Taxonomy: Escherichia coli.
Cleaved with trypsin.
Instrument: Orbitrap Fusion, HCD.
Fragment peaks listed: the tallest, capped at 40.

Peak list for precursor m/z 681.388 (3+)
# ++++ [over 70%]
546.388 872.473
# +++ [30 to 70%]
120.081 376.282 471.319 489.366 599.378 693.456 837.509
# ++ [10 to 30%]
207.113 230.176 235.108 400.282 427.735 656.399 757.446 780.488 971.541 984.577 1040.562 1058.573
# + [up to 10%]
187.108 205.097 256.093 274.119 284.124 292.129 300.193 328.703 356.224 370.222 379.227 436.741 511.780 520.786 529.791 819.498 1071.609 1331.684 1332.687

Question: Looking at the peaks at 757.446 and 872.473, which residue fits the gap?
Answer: Between the peaks lies a gap of 115.027, matching aspartate (D), for which the residue mass is 115.027.

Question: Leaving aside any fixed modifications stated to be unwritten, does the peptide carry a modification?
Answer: Yes, namely a TMT 6/10/11-plex tag on the N-terminus and a TMT 6/10/11-plex tag on K16.

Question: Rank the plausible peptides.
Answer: [TMT6plex]-GLAQGTDVSFGSFGLK[TMT6plex] [99%]

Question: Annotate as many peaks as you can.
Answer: 376.282 [y1] | 489.366 [y2] | 546.388 [y3] | 693.456 [y4] | 780.488 [y5] | 837.509 [y6] | 984.577 [y7] | 1071.609 [y8] | 400.282 [b2] | 471.319 [b3] | 599.378 [b4] | 656.399 [b5] | 757.446 [b6] | 872.473 [b7] | 971.541 [b8] | 1058.573 [b9] | 819.498 [y6-H2O] | 1040.562 [b9-H2O] | 1331.684 [b12-H2O] | 1332.687 [b12-NH3] | 187.108 [internal VS] | 205.097 [internal FG] | 207.113 [internal SF-CO] | 235.108 [internal SF] | 274.119 [internal SFG-H2O] | 292.129 [internal SFG] | 120.081 [Imm-F]

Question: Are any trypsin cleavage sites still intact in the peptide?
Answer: Zero missed sites.